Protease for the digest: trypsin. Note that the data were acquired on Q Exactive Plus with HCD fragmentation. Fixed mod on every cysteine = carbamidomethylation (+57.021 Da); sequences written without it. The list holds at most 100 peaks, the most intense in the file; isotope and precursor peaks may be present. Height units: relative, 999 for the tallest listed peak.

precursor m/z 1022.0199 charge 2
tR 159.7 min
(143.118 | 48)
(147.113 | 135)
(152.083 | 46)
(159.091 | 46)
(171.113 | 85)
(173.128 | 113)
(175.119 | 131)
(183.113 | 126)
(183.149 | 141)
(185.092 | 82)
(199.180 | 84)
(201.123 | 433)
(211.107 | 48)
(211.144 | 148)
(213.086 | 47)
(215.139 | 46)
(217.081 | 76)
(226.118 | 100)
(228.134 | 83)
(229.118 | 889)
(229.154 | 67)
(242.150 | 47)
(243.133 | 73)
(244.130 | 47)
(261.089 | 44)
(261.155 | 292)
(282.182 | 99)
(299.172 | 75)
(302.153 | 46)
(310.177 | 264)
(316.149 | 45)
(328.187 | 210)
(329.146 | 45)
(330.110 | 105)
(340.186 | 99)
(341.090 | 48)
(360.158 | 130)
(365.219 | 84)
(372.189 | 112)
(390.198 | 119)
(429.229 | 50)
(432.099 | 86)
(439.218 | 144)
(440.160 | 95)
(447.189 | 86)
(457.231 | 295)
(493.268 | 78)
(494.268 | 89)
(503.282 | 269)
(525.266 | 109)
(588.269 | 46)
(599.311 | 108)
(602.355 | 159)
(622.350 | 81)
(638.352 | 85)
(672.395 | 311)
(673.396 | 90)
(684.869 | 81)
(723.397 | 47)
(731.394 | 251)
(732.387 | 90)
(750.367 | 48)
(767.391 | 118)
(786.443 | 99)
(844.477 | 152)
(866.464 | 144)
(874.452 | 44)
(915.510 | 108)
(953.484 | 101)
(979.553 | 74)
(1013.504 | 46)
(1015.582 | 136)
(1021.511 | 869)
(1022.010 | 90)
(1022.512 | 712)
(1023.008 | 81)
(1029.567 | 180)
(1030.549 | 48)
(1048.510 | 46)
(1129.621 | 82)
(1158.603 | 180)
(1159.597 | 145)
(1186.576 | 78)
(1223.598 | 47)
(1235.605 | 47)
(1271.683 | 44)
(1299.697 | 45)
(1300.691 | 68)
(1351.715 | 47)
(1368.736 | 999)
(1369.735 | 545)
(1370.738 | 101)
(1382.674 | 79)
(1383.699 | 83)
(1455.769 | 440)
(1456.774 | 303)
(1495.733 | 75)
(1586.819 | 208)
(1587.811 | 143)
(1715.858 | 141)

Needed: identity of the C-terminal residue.
It is lysine (K).

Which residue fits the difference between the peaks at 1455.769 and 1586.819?
The difference is 131.050, which corresponds to methionine (M), residue mass 131.040.

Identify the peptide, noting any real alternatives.
EVVEMSPLENAIEVLENK
Certainty: secure, 99%

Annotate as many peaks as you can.
y12 at 1368.736 | b2 at 229.118 | y12 isotope at 1369.735 | y13 at 1455.769 | a2 at 201.123 | y13 isotope at 1456.774 | b4 at 457.231 | y2 at 261.155 | y4 at 503.282 | b3-H2O at 310.177 | y6 at 731.394 | b3 at 328.187 | y14 at 1586.819 | y10 at 1158.603 | y9 at 1029.567 | y5 at 602.355 | y7 at 844.477 | internal-PL at 211.144 | y10 isotope at 1159.597 | b4-H2O at 439.218 | y14 isotope at 1587.811 | internal-PL-CO at 183.149 | y15 at 1715.858 | y1 at 147.113 | internal-VEM at 360.158 | y3 at 390.198 | y3-H2O at 372.189 | internal-PLENA at 525.266 | y8 at 915.510 | y12 2nd isotope at 1370.738 | internal-PLE at 340.186 | internal-VEMS at 447.189 | internal-PLENAI at 638.352 | internal-SP at 185.092 | y12(2+) at 684.869 | internal-NAI at 299.172 | internal-LE at 243.133 | b2-H2O at 211.107 | y12-NH3 at 1351.715 | y2-NH3 at 244.130 | internal-LE-CO at 215.139 | prec-NH3(2+) at 1013.504 | b5 at 588.269 | internal-EM at 261.089 | y11 at 1271.683

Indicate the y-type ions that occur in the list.
y1, y2, y3, y4, y5, y6, y7, y8, y9, y10, y11, y12, y13, y14 and y15.